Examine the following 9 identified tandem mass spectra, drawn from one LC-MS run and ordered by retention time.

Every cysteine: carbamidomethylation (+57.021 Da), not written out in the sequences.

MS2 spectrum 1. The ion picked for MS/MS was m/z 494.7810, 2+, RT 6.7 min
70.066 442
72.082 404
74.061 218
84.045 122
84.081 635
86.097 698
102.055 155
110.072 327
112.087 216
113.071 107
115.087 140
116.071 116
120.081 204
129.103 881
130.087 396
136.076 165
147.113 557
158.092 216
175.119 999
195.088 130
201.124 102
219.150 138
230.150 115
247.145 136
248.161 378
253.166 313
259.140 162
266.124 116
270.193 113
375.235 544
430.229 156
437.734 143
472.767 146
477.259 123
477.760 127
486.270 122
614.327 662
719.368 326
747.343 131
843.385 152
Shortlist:
* LRGTADVTR, 90%
Modifications: none; Calculated monoisotopic mass: 987.5461 Da; From protein: Solute carrier family 2, facilitated glucose transporter member 1 (Slc2a1, P17809); Observed mass: 987.547 Da
Explained peaks: {"72.08": "imm V", "74.06": "imm T", "86.10": "imm L/I", "112.09": "imm R-NH3", "158.09": "y1-NH3+", "175.12": "y1+", "201.12": "int(VT)", "253.17": "b2-NH3+", "259.14": "y2-NH3+", "270.19": "b2+", "375.24": "y3+", "486.27": "prec-NH3++", "614.33": "b6+", "719.37": "y7+"}

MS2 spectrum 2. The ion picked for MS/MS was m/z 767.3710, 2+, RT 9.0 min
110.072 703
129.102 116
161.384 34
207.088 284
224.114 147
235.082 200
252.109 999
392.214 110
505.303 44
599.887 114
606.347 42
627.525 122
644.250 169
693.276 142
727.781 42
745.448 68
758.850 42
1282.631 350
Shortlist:
* HNPSNQSYTLSGTK, 90%
Modifications: none; Calculated monoisotopic mass: 1532.7219 Da; From protein: Glutaryl-CoA dehydrogenase, mitochondrial (Gcdh, Q60759); Observed mass: 1532.727 Da
Explained peaks: {"110.07": "imm H", "129.10": "y1-H2O+", "224.11": "a2+", "235.08": "b2-NH3+", "252.11": "b2+", "392.21": "y4+", "505.30": "y5+", "606.35": "y6+", "758.85": "prec-NH3++", "1282.63": "y12+"}

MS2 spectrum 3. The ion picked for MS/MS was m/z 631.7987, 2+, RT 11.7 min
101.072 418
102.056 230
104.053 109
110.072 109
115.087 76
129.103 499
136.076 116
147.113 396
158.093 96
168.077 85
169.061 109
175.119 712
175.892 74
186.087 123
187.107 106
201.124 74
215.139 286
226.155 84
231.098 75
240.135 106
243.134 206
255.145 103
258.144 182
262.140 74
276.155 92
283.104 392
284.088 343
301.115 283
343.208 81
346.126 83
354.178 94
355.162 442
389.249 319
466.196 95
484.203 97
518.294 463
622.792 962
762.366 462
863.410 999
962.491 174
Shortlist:
* QGDVTEDETIR, 99%
Modifications: none; Calculated monoisotopic mass: 1261.5786 Da; From protein: Vacuolar protein-sorting-associated protein 36 (Vps36, Q91XD6); Observed mass: 1261.583 Da
Explained peaks: {"101.07": "a1+", "102.06": "imm E", "158.09": "a2+", "168.08": "b2-H2O+", "169.06": "b2-NH3+", "175.12": "y1+", "186.09": "b2+", "201.12": "int(VT)", "215.14": "int(TI)", "231.10": "int(TE)", "283.10": "b3-H2O+", "284.09": "b3-NH3+", "301.12": "b3+", "346.13": "int(TED)", "389.25": "y3+", "484.20": "b5-NH3+", "518.29": "y4+", "622.79": "prec-H2O++", "762.37": "y6+", "863.41": "y7+", "962.49": "y8+"}

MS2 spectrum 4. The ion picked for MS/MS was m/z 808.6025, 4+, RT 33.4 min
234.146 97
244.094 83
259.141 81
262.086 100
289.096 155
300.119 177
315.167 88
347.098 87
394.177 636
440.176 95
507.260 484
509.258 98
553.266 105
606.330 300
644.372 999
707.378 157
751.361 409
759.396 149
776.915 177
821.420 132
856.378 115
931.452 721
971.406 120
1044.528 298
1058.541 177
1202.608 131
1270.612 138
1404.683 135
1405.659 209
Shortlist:
* LATSCSLNEYGECQCTSYGTQNTVICSK, 90%
Modifications: only the fixed ones; Calculated monoisotopic mass: 3230.3625 Da; From protein: Epithelial cell adhesion molecule (Epcam, Q99JW5); Observed mass: 3230.381 Da
Explained peaks: {"234.15": "y2+", "244.09": "int(NE)", "262.09": "int(CT)", "289.10": "int(CQ)", "315.17": "int(SLN)", "394.18": "y3+", "507.26": "y4+", "606.33": "y5+", "707.38": "y6+", "821.42": "y7+", "1270.61": "y11+"}

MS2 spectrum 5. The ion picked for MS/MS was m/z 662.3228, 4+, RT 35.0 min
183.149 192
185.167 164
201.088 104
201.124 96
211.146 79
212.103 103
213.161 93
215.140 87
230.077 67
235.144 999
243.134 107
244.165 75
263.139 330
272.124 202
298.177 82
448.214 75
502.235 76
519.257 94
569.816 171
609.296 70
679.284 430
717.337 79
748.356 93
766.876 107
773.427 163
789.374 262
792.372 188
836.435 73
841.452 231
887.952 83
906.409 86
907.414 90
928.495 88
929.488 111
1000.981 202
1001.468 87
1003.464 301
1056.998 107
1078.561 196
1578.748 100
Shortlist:
* YVAAELGLDHPGKEYPNICAGTDR, 90%
Modifications: only the fixed ones; Calculated monoisotopic mass: 2645.2544 Da; From protein: Uridine phosphorylase 1 (Upp1, P52624); Observed mass: 2645.262 Da
Explained peaks: {"201.09": "int(AE)", "212.10": "int(PN)", "215.14": "int(EL-CO)", "235.14": "a2+", "243.13": "int(EL)", "263.14": "b2+", "272.12": "int(AAE)", "448.21": "y4+", "502.24": "y9++", "519.26": "y5+", "679.28": "y6+", "789.37": "y14++", "792.37": "y7+", "906.41": "y8+", "907.41": "y8+ isotope", "1003.46": "y9+"}

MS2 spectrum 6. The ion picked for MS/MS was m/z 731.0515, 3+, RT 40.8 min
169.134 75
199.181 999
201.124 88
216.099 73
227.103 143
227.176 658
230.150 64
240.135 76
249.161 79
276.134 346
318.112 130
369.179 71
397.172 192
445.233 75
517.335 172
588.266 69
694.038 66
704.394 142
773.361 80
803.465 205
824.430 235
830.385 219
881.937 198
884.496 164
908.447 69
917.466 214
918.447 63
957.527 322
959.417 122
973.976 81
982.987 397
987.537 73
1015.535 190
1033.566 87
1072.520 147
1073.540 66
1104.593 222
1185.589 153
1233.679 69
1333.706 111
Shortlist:
* ILMADADGATKFPDVEKLEK, 90%
Modifications: none; Calculated monoisotopic mass: 2190.1242 Da; From protein: Dolichyl-phosphate beta-glucosyltransferase (Alg5, Q9DB25); Observed mass: 2190.133 Da
Explained peaks: {"199.18": "a2+", "227.18": "b2+", "230.15": "int(TK)", "318.11": "int(MAD)", "517.34": "y4+", "824.43": "y15++", "917.47": "y17++", "957.53": "y8+", "973.98": "y18-H2O++", "982.99": "y18++", "1104.59": "y9+"}

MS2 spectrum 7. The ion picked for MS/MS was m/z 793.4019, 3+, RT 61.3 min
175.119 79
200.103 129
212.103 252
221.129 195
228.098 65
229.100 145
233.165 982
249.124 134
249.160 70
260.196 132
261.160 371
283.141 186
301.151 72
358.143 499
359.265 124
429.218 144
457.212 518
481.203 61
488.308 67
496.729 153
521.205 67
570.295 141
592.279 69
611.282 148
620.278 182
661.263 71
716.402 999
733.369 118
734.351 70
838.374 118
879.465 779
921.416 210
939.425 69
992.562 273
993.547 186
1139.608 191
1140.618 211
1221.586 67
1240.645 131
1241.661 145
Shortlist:
* FISGSM[Oxidation]AGATAQTFIYPMEVLK, 99%
Modifications: oxidation on M6; Calculated monoisotopic mass: 2377.1698 Da; From protein: Mitochondrial adenyl nucleotide antiporter SLC25A24 (Slc25a24, Q8BMD8); Observed mass: 2377.184 Da
Explained peaks: {"200.10": "int(AQ)", "221.13": "int(TF-CO)", "229.10": "int(PM)", "233.17": "a2+", "249.12": "int(TF)", "260.20": "y2+", "261.16": "b2+", "283.14": "int(TAQ-H2O)", "301.15": "int(TAQ)", "358.14": "int(PME)", "359.27": "y3+", "457.21": "int(PMEV)", "488.31": "y4+", "521.21": "int(YPME)", "570.30": "int(PMEVL)", "716.40": "y6+", "838.37": "b9+", "879.47": "y7+", "921.42": "b10-H2O+", "939.43": "b10+", "1139.61": "y9+", "1140.62": "y9+ isotope"}

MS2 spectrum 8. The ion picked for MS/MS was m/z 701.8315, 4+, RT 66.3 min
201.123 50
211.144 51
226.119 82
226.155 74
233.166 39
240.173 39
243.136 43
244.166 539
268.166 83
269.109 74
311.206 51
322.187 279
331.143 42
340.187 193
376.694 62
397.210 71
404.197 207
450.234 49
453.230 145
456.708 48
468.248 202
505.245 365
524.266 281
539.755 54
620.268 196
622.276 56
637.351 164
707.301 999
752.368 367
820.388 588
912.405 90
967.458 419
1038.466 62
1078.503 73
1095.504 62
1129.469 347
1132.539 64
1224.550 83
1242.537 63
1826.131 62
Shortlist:
* AIHMALDCCGIAGPLEQFISDTCPK, 99%
Modifications: only the fixed ones; Calculated monoisotopic mass: 2803.2802 Da; From protein: CD9 antigen (Cd9, P40240); Observed mass: 2803.297 Da
Explained peaks: {"201.12": "int(IS)", "211.14": "int(PL)", "226.12": "int(AGP)", "226.16": "y2-H2O+", "243.14": "int(LE)", "244.17": "y2+", "268.17": "int(GPL)", "269.11": "int(HM)", "322.19": "b3+", "331.14": "int(CGI)", "340.19": "int(PLE)", "376.69": "b7++", "397.21": "int(GPLE)", "404.20": "y3+", "453.23": "b4+", "456.71": "b8++", "468.25": "int(PLEQ)", "505.25": "y4+", "524.27": "b5+", "539.76": "y9-NH3++", "620.27": "y5+", "637.35": "b6+", "707.30": "y6+", "752.37": "b7+", "820.39": "y7+", "912.41": "b8+", "967.46": "y8+", "1078.50": "y9-NH3+", "1095.50": "y9+", "1129.47": "b10+", "1224.55": "y10+", "1242.54": "b11+"}

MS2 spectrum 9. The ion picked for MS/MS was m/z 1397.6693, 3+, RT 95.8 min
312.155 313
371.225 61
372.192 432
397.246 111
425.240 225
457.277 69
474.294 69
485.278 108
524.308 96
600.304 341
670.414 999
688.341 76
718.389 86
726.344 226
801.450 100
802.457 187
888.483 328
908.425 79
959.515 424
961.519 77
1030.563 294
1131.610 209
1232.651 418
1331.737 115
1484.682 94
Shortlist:
* [Gln->pyro-Glu]-QFLLDSGYFSDNILCHFCASMISGLVTTAASMPVDIVK, 90%
Modifications: cyclisation to pyroglutamate on the N-terminus; Calculated monoisotopic mass: 4189.9873 Da; From protein: Mitochondrial 2-oxoglutarate/malate carrier protein (Slc25a11, Q9CR62); Observed mass: 4189.986 Da
Explained peaks: {"312.16": "int(PVD)", "372.19": "b3+", "425.24": "int(PVDI)", "474.29": "y4+", "485.28": "b4+", "524.31": "int(PVDIV)", "600.30": "b5+", "670.41": "y6+", "726.34": "b7-H2O+", "801.45": "y7+", "888.48": "y8+", "959.52": "y9+", "1030.56": "y10+", "1131.61": "y11+", "1232.65": "y12+", "1331.74": "y13+"}

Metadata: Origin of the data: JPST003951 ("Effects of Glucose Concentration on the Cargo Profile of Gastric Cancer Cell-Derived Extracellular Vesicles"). Taxonomy: Mus musculus. Sample conditions: strain: GAN-KP gastric cancer cells; material: extracellular vesicles from conditioned medium. Cleavage enzyme: trypsin. MS/MS acquired on Q Exactive.